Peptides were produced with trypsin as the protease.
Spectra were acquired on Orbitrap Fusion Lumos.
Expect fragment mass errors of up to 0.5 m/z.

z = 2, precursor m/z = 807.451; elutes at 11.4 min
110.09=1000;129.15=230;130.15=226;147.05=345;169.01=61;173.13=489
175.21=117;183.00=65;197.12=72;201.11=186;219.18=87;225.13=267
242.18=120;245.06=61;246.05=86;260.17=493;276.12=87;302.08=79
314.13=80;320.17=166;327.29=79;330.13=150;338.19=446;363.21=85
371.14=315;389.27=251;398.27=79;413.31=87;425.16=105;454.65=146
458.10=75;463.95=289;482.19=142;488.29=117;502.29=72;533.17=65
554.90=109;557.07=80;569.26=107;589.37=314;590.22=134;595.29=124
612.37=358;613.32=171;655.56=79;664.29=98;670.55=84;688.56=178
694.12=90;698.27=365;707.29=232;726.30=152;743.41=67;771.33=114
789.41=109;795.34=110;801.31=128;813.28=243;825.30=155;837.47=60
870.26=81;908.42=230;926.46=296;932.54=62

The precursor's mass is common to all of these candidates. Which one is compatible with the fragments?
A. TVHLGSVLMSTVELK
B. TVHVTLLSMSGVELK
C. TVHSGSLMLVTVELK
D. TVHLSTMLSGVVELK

C (TVHSGSLMLVTVELK).

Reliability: 99%
Fragment ions: 110.09 [Imm-H], 260.17 [y2+], 173.13 [a2+], 338.19 [b3+], 147.05 [y1+], 589.37 [y5+], 926.46 [b9+], 389.27 [y3+], 813.28 [b8+], 908.42 [b9-H2O+], 129.15 [y1-H2O+], 201.11 [b2+], 688.56 [y6+], 320.17 [b3-H2O+], 482.19 [b5+], 590.22 [y5+ isotope], 595.29 [y11++], 242.18 [y2-H2O+], 488.29 [y4+], 795.34 [b8-H2O+], 569.26 [b6+], 425.16 [b4+], 664.29 [b7-H2O+], 183.00 [b2-H2O+], 932.54 [y8+]